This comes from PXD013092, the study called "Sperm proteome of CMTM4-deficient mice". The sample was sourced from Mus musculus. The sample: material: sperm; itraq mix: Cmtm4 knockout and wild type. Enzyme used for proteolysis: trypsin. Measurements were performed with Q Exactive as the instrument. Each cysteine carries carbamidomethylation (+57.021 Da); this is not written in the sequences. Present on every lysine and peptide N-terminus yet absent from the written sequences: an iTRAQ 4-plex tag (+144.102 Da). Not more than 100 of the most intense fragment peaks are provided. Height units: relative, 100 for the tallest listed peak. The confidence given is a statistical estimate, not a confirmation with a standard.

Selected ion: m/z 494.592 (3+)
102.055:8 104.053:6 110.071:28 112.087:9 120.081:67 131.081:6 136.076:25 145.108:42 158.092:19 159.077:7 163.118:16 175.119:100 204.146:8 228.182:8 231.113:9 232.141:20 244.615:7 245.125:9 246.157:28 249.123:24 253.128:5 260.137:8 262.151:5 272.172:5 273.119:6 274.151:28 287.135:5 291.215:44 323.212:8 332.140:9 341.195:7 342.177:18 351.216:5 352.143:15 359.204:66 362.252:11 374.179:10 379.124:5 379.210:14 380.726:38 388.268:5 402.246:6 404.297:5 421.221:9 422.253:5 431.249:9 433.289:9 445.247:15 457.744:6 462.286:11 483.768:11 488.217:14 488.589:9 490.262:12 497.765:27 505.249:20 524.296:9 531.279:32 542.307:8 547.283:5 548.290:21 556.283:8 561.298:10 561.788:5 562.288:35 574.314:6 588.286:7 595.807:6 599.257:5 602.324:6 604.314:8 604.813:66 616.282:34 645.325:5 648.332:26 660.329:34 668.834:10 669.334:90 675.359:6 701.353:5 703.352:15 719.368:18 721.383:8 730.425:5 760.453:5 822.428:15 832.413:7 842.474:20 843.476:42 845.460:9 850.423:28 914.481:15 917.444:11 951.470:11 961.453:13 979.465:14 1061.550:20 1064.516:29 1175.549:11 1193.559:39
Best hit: EFFN(-nh3)GKEPSR (prob. 75%)
Annotated peaks:
  175.119 y1
  262.151 y2
  359.204 y3
  380.726 y5^2+
  914.481 y7
  457.744 y7^2+
  1061.550 y8
  531.279 y8^2+
  604.813 y9^2+
  274.151 b1
  421.221 b2
  497.765 b6^2+
  562.288 b7^2+
  158.092 y1-NH3
  245.125 y2-NH3
  341.195 y3-H2O
  342.177 y3-NH3
  595.807 y9-H2O^2+
  645.325 b9-H2O^2+
  246.157 a1
  488.589 p-H2O^3+
  556.283 internal N(-nh3)GKE
  574.314 internal FN(-nh3)GK
  102.055 imm. E
  112.087 imm. R-NH3
  120.081 imm. F
  145.108 whole tag